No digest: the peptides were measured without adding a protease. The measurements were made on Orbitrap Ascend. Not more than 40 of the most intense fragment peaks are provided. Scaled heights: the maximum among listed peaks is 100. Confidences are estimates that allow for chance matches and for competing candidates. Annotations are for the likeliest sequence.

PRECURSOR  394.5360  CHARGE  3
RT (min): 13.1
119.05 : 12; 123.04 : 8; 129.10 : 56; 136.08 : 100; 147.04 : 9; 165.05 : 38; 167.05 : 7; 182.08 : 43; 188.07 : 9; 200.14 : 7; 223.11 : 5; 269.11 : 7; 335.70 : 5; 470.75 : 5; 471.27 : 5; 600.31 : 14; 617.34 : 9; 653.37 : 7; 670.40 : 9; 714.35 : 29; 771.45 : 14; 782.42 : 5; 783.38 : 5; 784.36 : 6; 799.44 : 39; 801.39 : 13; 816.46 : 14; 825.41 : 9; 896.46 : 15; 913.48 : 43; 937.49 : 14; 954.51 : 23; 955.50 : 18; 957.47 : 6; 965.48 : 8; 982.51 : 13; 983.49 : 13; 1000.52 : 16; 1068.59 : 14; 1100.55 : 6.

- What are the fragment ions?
  y1 (182.08) | y2 (269.11) | b2 (200.14) | b6 (670.40) | b6++ (335.70) | b7 (799.44) | b8 (913.48) | b9 (1000.52) | b6-NH3 (653.37) | b7-NH3 (782.42) | b8-NH3 (896.46) | b9-H2O (982.51) | b9-NH3 (983.49) | a7 (771.45) | internal VRSQ (471.27) | imm(Y) (136.08)

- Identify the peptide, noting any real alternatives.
  AKVRSQENSY (good, 95%)

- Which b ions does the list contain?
  b2, b6, b7, b8 and b9.

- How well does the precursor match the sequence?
  The error is +2.1 ppm relative to the theoretical m/z of 394.5352.

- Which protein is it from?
  Laminin subunit gamma-2 (LAMC2, Q13753), residues 682 to 691.